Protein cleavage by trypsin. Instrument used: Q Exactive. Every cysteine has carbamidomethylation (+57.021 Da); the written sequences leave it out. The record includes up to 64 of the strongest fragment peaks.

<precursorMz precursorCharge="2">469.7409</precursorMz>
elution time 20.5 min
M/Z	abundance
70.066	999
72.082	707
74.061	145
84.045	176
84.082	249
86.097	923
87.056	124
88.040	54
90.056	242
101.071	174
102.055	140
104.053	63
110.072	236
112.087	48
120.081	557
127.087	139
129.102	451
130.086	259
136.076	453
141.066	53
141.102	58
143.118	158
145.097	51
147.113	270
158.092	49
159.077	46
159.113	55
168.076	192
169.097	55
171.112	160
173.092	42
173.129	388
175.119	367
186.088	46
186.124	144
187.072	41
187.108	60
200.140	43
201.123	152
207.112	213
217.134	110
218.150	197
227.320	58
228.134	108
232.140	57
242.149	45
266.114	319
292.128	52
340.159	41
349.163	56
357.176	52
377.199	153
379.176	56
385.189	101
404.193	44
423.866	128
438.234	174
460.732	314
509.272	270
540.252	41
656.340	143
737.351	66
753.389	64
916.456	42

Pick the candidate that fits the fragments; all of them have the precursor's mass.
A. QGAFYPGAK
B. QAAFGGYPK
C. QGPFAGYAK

C - QGPFAGYAK.

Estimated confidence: high, 99%
Labelled peaks: 147.113 -> y1, 218.150 -> y2, 438.234 -> y4, 509.272 -> y5, 656.340 -> y6, 753.389 -> y7, 377.199 -> y7(2+), 186.088 -> b2, 129.102 -> y1-H2O, 130.086 -> y1-NH3, 200.140 -> y2-H2O, 201.123 -> y2-NH3, 168.076 -> b2-H2O, 266.114 -> b3-NH3, 540.252 -> b6-H2O, 101.071 -> a1, 158.092 -> a2, 460.732 -> p-H2O(2+), 292.128 -> int AGY, 70.066 -> imm(P), 84.045 -> imm(Q-NH3), 84.082 -> imm(K-NH3), 120.081 -> imm(F), 136.076 -> imm(Y)